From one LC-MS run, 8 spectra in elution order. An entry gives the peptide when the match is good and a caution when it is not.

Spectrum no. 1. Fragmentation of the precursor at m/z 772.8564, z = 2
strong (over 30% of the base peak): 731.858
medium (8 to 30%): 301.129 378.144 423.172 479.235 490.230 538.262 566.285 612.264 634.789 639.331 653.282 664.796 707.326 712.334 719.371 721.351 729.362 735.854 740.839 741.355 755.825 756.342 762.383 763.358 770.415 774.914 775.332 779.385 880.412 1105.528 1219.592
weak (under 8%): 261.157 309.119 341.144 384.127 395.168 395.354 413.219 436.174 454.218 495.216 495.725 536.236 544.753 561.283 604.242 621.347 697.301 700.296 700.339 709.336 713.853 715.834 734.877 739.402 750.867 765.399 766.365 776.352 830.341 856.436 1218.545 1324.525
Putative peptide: NPNNPQNLYNN[Deamidated]NK (prob. 55%); NPNNPQNLYN[Deamidated]NNK (prob. 30%); NPNNPQNLYNNN[Deamidated]K (prob. 10%)
The fragments leave the site open.
Ions assigned under the best match: 261.16 y2; 490.23 y4; 653.28 y5; 766.37 y6; 880.41 y7; 1105.53 y9; 1219.59 y10; 715.83 y12++; 544.75 y9-NH3++; 707.33 y12-NH3++; 309.12 b3-NH3

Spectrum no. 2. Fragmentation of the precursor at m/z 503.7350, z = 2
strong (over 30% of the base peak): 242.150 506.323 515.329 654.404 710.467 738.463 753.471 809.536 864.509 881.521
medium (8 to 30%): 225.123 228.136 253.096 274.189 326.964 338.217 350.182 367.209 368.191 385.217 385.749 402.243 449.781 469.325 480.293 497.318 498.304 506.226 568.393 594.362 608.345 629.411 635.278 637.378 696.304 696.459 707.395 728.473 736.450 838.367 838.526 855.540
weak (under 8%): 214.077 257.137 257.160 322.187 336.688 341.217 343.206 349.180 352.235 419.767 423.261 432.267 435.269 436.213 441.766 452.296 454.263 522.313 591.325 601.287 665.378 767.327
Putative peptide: PAAAEMSSSR (prob. 80%)
Ions assigned: 349.18 y3; 436.21 y4; 767.33 y7; 838.37 y8

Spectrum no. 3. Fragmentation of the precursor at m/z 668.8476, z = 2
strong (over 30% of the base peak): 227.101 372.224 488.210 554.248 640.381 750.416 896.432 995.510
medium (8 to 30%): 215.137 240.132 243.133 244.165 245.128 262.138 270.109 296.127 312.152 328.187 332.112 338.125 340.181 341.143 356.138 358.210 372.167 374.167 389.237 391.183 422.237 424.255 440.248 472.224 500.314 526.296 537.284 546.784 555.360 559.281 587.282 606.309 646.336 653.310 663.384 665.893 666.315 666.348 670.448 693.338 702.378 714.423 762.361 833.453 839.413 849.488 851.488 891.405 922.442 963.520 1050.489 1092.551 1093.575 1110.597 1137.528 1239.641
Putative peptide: LEPVGSVVYEDK isolated at M+2 (prob. 99%)
Explained intensity: 27% | Order taken from the database: L1-E2, S6-V7, D11-K12
Ions assigned: 262.14 y2; 391.18 y3; 554.25 y4; 653.31 y5; 839.41 y7; 896.43 y8; 995.51 y9; 1092.55 y10; 546.78 y10++; 243.13 b2; 340.18 b3; 215.14 a2; 440.25 internal PVGSV

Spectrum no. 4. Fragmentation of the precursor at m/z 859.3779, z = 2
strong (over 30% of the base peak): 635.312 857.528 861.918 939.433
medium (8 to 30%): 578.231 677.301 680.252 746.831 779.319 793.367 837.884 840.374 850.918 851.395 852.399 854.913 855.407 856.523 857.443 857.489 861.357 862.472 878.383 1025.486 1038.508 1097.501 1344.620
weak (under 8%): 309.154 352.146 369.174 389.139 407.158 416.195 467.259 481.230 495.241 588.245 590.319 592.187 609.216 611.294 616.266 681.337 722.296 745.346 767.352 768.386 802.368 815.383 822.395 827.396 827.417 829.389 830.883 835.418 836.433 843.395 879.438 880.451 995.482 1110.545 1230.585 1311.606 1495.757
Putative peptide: [Acetyl]-YSNSDAVVYVGC[Carbamidomethyl]GER (prob. 85%)
Explained intensity: 26% | Order taken from the database: Y1-N3, S4-D5, G11-R15
Ions assigned: 578.23 y5; 677.30 y6; 840.37 y7; 939.43 y8; 1038.51 y9; 1311.61 y12; 407.16 b3; 609.22 b5; 680.25 b6; 779.32 b7; 878.38 b8; 389.14 b3-H2O; 592.19 b5-NH3; 861.36 b8-NH3

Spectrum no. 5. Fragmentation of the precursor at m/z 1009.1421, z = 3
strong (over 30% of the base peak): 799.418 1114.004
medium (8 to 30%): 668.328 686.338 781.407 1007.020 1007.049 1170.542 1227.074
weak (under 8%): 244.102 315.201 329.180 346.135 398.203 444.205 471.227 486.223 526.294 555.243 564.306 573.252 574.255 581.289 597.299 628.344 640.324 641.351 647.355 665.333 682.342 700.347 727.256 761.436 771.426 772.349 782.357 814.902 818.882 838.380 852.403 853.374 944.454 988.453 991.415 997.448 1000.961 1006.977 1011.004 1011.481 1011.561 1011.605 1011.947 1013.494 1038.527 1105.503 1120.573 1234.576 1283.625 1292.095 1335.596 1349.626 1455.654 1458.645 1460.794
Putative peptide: SAAVDELLPEPTEAFPDDDHDILMTQR (prob. 90%)
Explained intensity: 58% | Peptide ends: one end was not made by the enzyme | Order taken from the database: S1-V4, P9-E10, P11-F15, P16-D21, I22-R27
Ions assigned: 761.44 y6; 1455.65 y12; 1000.96 y17++; 1114.00 y19++; 1170.54 y20++; 1227.07 y21++; 329.18 b4; 444.21 b5; 573.25 b6; 686.34 b7; 799.42 b8; 1105.50 y19-NH3++; 555.24 b6-H2O; 668.33 b7-H2O; 781.41 b8-H2O; 771.43 a8

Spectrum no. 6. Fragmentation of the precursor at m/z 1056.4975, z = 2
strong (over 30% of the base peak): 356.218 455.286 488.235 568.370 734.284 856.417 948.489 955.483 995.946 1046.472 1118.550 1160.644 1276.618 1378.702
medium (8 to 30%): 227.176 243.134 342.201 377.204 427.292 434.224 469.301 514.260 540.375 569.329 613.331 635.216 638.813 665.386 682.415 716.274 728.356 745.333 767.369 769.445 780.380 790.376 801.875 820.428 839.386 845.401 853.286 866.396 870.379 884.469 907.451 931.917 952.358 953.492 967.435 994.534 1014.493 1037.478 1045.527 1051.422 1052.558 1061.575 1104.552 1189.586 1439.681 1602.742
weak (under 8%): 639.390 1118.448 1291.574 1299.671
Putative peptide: NTLEDEC[Trioxidation]VVLGAGAFEVAAR (prob. 20%); NTIEDEC[Trioxidation]VVLGAGAFEVAAR (prob. 20%)
The sequence fits with Ile and with Leu.
Ions assigned under the best match: 820.43 y8; 948.49 y10; 1061.58 y11; 1160.64 y12; 853.29 b7; 952.36 b8; 1051.42 b9

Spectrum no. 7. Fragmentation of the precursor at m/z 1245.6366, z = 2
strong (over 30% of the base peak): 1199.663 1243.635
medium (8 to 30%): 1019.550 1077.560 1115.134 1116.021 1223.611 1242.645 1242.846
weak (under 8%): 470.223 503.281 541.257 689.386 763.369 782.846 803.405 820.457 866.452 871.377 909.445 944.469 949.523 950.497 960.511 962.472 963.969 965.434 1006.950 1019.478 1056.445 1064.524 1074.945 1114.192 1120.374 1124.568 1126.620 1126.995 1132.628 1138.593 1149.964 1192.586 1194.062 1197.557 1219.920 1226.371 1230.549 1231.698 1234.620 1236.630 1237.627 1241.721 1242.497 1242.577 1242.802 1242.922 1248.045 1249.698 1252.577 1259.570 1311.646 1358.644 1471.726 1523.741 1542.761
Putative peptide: [Delta:H(2)C(2)]-TNDLAGDGTTTSVVLAQGFIAEGVK (prob. 35%)
Ions assigned: 503.28 y5; 820.46 y8; 1019.55 y10; 1132.63 y11; 1231.70 y12; 470.22 b4; 541.26 b5; 871.38 b9; 1259.57 b13; 1358.64 b14; 1471.73 b15; 1542.76 b16; 1056.45 b11-NH3; 1236.63 prec-H2O++

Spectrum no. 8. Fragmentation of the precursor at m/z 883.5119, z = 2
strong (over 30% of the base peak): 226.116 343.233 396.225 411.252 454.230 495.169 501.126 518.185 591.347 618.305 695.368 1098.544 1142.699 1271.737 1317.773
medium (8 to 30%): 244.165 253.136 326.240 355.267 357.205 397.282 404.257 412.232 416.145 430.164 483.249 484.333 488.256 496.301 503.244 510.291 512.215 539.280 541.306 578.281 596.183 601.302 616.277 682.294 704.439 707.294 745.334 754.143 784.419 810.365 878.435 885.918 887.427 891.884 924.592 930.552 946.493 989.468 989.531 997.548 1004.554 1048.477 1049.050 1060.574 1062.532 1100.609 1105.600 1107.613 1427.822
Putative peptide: [Delta:H(2)C(2)]-AQLGVEAFANALLVVPK (prob. 85%)
Explained intensity: 24% | Order taken from the database: A1-Q2, A9-A11, L12-V14, P16-K17
Ions assigned: 244.17 y2; 343.23 y3; 924.59 y9; 1142.70 y11; 1271.74 y12; 1427.82 y14; 226.12 b2; 396.23 b4; 695.37 b7; 1098.54 b11; 397.28 internal ALLV

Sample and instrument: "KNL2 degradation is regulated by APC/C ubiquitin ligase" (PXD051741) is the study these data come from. Species of origin: Arabidopsis thaliana. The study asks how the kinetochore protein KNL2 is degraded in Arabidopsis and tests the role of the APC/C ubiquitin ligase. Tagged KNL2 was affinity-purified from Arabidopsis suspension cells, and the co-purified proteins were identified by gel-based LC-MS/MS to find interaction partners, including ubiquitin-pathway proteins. Sample details: extract: IgG bead affinity purification, in-gel tryptic digest. Protease used: trypsin. Run on maXis.